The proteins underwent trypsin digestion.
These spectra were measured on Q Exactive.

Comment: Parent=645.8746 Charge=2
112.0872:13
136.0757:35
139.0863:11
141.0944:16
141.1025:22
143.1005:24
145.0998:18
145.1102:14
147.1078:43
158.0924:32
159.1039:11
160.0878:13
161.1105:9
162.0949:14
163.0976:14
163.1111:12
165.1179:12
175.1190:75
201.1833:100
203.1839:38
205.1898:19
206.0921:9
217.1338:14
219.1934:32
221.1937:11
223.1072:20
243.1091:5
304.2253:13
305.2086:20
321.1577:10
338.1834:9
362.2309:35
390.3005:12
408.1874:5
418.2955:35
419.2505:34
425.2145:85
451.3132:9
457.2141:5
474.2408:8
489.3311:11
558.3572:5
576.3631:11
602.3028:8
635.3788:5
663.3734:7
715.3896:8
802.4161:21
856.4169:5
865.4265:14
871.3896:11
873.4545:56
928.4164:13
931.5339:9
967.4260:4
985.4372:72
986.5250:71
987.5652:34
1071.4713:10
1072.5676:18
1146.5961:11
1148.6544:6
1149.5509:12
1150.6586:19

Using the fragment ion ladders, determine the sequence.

With a charge of 2+, the precursor at m/z 645.8746 amounts to 1289.735 Da as a neutral molecule.

y-ion ladder, read starting at the C-terminus, from H2O plus a proton (19.018):
y1 175.1190: +156.1012 = R
y(n) 474.2408: +299.1218 = an unresolved gap
y(n) 602.3028: +128.0620 = Q
y(n) 715.3896: +113.0868 = L/I
y(n) 802.4161: +87.0265 = S
y(n) 873.4545: +71.0384 = A
Gap between the last y ion and the whole peptide (MH+): 417.29 = L/I with the terminal +304.21

In the b series, reading runs from the N-terminus and begins at a proton (1.007):
b1 418.2955: +417.2882 = L/I with the terminal +304.21
b2 489.3311: +71.0356 = A
b3 576.3631: +87.0320 = S
b(n) 931.5339: +355.1708 = an unresolved gap
Between the last b ion and the whole peptide (MH+ - H2O): 341.20 = an unresolved gap

From b 931.5339, y 474.2408 and the neutral mass: 114.03 = N
From b 931.5339, y 175.1190 and the neutral mass: 185.10 = a gap that fits A + N, or G + Q (order open)

Partial sequence: (+304.21)-LASLQN[185.10]R. I and L are not distinguished.

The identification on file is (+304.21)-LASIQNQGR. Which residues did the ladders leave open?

QG weighs 185.080, for the gap of 185.10.
The peptide's calculated mass is 1289.736 Da.

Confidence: 99%
Labelled peaks:
112.0872  immonium R-NH3
158.0924  y1-NH3
175.1190  y1
390.3005  a1
418.2955  b1
457.2141  y4-NH3
474.2408  y4
489.3311  b2
558.3572  b3-H2O
576.3631  b3
602.3028  y5
715.3896  y6
802.4161  y7
856.4169  y8-NH3
873.4545  y8
931.5339  b6